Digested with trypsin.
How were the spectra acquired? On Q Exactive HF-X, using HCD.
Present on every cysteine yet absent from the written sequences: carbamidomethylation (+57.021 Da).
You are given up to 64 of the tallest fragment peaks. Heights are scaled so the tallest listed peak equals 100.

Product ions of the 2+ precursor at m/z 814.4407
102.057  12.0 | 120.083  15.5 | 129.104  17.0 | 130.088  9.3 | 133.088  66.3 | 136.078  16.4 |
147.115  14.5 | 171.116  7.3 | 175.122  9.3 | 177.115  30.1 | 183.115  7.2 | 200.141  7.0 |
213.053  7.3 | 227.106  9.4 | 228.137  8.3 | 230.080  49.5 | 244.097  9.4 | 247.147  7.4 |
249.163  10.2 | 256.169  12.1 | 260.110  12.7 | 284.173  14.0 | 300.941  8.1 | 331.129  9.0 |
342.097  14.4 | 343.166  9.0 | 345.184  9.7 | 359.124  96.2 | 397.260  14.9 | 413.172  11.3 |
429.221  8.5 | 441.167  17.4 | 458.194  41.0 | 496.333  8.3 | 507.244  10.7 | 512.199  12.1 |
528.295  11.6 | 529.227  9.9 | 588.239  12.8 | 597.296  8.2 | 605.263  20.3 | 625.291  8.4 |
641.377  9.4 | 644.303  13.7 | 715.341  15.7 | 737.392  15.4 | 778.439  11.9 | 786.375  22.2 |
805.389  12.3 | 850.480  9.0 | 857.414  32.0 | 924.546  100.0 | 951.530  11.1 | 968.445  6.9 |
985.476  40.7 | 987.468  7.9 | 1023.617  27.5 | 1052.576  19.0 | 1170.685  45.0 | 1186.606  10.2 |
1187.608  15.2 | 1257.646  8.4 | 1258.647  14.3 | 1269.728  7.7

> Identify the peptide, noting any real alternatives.
DNEVFVPTMVVLHK
Conf.: very high
Also possible: nothing close

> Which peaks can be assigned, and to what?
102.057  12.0 imm(E) | 120.083  15.5 imm(F) | 129.104  17.0 y1-H2O | 130.088  9.3 y1-NH3 | 133.088  66.3 unknown | 136.078  16.4 unknown |
147.115  14.5 y1 | 171.116  7.3 unknown | 175.122  9.3 unknown | 177.115  30.1 unknown | 183.115  7.2 unknown | 200.141  7.0 unknown |
213.053  7.3 b2-NH3 | 227.106  9.4 unknown | 228.137  8.3 unknown | 230.080  49.5 b2 | 244.097  9.4 int NE | 247.147  7.4 int VF |
249.163  10.2 unknown | 256.169  12.1 unknown | 260.110  12.7 unknown | 284.173  14.0 y2 | 300.941  8.1 unknown | 331.129  9.0 a3 |
342.097  14.4 b3-NH3 | 343.166  9.0 int NEV | 345.184  9.7 unknown | 359.124  96.2 b3 | 397.260  14.9 y3 | 413.172  11.3 unknown |
429.221  8.5 int VPTM | 441.167  17.4 b4-NH3 | 458.194  41.0 b4 | 496.333  8.3 y4 | 507.244  10.7 unknown | 512.199  12.1 unknown |
528.295  11.6 int PTMVV | 529.227  9.9 unknown | 588.239  12.8 b5-NH3 | 597.296  8.2 unknown | 605.263  20.3 b5 | 625.291  8.4 unknown |
641.377  9.4 int PTMVVL | 644.303  13.7 unknown | 715.341  15.7 unknown | 737.392  15.4 unknown | 778.439  11.9 unknown | 786.375  22.2 unknown |
805.389  12.3 unknown | 850.480  9.0 unknown | 857.414  32.0 unknown | 924.546  100.0 y8 | 951.530  11.1 unknown | 968.445  6.9 unknown |
985.476  40.7 unknown | 987.468  7.9 unknown | 1023.617  27.5 y9 | 1052.576  19.0 unknown | 1170.685  45.0 y10 | 1186.606  10.2 unknown |
1187.608  15.2 unknown | 1257.646  8.4 unknown | 1258.647  14.3 unknown | 1269.728  7.7 unknown

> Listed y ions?
y1, y2, y3, y4, y8, y9 and y10.

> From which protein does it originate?
Regulatory protein YycH domain-containing protein (CKN69_02780, A0A5F0MG99, Carnobacterium divergens), residues 54 to 67; number of other genes with the same peptide: 1.